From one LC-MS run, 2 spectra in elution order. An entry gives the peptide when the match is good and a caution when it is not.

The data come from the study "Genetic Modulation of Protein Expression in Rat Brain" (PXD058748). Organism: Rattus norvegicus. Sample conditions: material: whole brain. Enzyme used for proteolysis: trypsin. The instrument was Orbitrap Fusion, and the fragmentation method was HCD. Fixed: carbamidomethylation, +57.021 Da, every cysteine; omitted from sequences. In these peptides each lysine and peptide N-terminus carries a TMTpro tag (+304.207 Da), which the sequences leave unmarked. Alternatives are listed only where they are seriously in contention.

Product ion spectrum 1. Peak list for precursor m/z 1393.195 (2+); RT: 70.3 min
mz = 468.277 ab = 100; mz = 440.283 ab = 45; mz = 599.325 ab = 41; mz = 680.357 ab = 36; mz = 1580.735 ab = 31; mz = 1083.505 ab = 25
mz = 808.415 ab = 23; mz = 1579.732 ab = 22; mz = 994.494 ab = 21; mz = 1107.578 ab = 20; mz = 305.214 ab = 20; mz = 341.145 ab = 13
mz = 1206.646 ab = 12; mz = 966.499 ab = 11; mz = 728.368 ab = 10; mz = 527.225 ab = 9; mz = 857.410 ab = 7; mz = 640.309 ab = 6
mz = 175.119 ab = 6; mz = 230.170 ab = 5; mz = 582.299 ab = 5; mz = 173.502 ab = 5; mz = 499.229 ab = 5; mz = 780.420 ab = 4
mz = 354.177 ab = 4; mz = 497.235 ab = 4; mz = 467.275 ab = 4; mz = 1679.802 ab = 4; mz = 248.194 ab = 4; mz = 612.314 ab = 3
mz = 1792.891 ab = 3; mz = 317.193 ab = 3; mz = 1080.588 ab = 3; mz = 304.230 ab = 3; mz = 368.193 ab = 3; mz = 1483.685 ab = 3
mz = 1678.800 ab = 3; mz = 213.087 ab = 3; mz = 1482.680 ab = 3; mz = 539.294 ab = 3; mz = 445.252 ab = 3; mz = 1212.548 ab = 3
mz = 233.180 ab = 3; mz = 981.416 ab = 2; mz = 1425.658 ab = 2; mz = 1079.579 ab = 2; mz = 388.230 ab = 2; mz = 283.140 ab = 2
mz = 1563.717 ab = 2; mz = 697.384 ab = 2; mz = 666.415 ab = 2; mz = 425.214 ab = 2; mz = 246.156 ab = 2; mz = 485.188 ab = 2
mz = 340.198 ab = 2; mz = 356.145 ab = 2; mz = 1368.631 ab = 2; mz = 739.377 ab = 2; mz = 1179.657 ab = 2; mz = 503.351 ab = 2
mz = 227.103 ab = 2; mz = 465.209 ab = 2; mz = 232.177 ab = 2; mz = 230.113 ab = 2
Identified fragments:
- y1, 175.119
- int(PD), 213.087
- int(EP), 227.103
- y2, 246.156
- int(PGGA), 283.140
- cleaved tag, 305.214
- y3, 317.193
- int(PDQ), 341.145
- int(PGGAA), 354.177
- int(EPE), 356.145
- int(PGGGV), 368.193
- y4, 388.230
- int(PGGAAA), 425.214
- a1, 440.283
- y5, 445.252
- b1, 468.277
- int(EPEE), 485.188
- int(PGGGVE), 497.235
- int(PDQW), 527.225
- y7-NH3, 582.299
- y7, 599.325
- int(PDQWI), 640.309
- b3, 680.357
- y8, 728.368
- int(PDQWIV), 739.377
- a4, 780.420
- b4, 808.415
- y9, 857.410
- a5, 966.499
- b5, 994.494
- a6, 1079.579
- y11, 1083.505
- b6, 1107.578
- b7, 1206.646
- y12, 1212.548
- y14, 1368.631
- y15, 1425.658
- y16, 1482.680
- y16 M+1, 1483.685
- y17, 1579.732
- y17 M+1, 1580.735
- y18, 1678.800
- y18 M+1, 1679.802
Sequences that fit:
  YPDQWIVPGGGVEPEEEPGGAAAR (0.99)
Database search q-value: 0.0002 | Observed mass: 2784.375 Da

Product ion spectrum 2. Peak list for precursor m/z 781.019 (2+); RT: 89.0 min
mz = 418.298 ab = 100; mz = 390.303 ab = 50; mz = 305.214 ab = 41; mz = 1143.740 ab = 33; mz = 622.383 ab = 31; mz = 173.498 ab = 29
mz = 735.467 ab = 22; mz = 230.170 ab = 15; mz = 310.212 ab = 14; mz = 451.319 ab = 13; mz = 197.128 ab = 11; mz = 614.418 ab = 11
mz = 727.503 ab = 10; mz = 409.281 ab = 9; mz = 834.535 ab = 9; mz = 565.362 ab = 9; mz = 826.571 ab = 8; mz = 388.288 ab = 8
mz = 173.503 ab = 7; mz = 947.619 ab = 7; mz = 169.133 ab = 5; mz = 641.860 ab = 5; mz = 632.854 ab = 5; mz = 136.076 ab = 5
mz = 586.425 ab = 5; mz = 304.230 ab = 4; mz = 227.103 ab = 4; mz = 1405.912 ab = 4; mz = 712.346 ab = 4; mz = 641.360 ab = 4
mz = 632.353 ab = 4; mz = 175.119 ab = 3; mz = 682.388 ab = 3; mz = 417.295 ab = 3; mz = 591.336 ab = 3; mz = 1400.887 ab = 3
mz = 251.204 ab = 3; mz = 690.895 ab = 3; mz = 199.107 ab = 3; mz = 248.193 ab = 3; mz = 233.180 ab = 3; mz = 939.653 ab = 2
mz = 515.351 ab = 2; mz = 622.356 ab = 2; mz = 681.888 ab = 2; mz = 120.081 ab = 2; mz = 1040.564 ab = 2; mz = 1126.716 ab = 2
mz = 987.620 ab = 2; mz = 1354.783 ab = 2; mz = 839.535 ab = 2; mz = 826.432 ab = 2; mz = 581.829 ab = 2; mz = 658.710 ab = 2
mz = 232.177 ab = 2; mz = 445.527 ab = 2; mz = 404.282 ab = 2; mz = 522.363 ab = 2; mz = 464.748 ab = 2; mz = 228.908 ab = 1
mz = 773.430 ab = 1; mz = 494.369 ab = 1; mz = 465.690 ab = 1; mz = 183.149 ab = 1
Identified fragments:
- int(PV-CO), 169.133
- int(PV), 197.128
- cleaved tag, 305.214
- int(PVI), 310.212
- a1, 390.303
- b1, 418.298
- y1, 451.319
- b2, 515.351
- int(PVILV), 522.363
- y2, 565.362
- a3, 586.425
- b3, 614.418
- y3, 622.383
- b4, 727.503
- y5, 834.535
- b6, 939.653
- y6, 947.619
- y8-NH3, 1126.716
- y8, 1143.740
Sequences that fit:
  LPVILVGNK (0.40)
  LPVLVLGNK (0.35)
  LPVLLVGNK (0.10)
  none of these (0.15)
Observed mass: 1560.023 Da